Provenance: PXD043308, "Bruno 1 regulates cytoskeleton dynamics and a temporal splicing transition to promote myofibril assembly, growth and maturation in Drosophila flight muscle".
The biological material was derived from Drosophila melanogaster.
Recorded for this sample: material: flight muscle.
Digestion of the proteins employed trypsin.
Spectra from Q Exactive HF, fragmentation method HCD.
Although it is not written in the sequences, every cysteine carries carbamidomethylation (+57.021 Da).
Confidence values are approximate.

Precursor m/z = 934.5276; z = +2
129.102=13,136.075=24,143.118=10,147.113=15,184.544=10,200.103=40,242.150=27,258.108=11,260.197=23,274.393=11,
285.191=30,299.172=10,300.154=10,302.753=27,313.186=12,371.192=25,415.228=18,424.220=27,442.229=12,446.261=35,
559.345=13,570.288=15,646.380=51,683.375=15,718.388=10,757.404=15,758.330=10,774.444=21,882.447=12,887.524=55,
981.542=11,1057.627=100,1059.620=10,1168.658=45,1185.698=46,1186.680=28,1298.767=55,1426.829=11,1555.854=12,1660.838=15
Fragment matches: {"129.102": "y1-H2O", "147.113": "y1", "200.103": "b3", "242.150": "int(QL)", "258.108": "int(EQ)", "260.197": "y2", "285.191": "a4", "299.172": "int(LQG)", "300.154": "int(GLE)", "313.186": "b4", "371.192": "int(LEQ)", "424.220": "b5-H2O", "442.229": "b5", "446.261": "y4", "559.345": "y5", "570.288": "b6", "646.380": "y6", "683.375": "b7", "757.404": "y7-NH3", "774.444": "y7", "887.524": "y8", "981.542": "b10", "1057.627": "y10", "1168.658": "y11-NH3", "1185.698": "y11", "1298.767": "y12", "1426.829": "y13", "1555.854": "y14"}
Plausible peptides: {"AAGLEQLQGLLQSLGELK": "99%"}
Mods: none; Elemental formula: C82H142N22O27; Intensity explained: 80%; Neutral mass: 1867.041 Da; Order not shown by the fragments: A1-G3, G9-L10, G15-E16